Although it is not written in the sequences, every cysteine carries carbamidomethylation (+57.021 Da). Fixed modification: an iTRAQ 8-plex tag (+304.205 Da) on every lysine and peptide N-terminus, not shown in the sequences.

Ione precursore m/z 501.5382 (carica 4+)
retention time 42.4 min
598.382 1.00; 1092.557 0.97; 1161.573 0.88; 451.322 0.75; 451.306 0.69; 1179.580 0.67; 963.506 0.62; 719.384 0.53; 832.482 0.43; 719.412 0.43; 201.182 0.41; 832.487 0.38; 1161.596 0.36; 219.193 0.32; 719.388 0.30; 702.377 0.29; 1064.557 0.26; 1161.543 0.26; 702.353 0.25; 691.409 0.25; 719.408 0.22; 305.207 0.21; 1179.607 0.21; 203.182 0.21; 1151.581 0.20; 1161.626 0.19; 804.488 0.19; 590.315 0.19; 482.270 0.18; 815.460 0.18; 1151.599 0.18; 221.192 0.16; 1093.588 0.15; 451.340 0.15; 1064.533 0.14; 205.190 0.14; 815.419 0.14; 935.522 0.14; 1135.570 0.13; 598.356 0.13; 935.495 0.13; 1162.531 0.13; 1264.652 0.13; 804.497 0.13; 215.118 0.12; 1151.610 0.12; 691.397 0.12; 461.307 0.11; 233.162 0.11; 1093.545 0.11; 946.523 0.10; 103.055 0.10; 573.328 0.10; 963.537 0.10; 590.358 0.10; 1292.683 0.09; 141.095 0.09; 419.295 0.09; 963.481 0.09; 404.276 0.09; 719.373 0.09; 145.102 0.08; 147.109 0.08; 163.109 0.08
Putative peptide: REEIMESILFK (confident, 99%)
Molecular formula: C76[13C]14H151N21[15N]2O25S; Calculated monoisotopic mass: 2002.1383 Da; Mass error: -7.3 ppm; Backbone bonds with an ion: 10 of 10; From protein: Sm domain-containing protein (ATXN2, A0ABI8ABW1); Position in protein: 306-316; Organism: Felis catus; Neutral mass: 2002.124 Da
Peak labels:
y4-NH3^2+	404.276
y1	451.322
b1	461.307
b5^2+	482.270
b2-NH3	573.328
b2	590.358
y2	598.382
a3	691.409
b3-NH3	702.377
b3	719.408
a4	804.488
b4-NH3	815.460
b4	832.482
b5	963.537
b6	1092.557
a7	1151.610
b7-H2O	1161.596
b7	1179.607
b8	1292.683

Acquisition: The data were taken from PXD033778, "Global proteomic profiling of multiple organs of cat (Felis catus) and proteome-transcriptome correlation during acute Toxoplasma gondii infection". Sample source (organism): Felis catus. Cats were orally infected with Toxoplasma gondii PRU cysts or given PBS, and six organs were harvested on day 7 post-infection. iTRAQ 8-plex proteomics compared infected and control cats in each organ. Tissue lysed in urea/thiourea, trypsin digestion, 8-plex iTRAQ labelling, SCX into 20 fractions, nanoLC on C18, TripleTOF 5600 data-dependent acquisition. Sample details: time: 7 days post-infection. The protease here was trypsin. Instrument: TripleTOF 5600.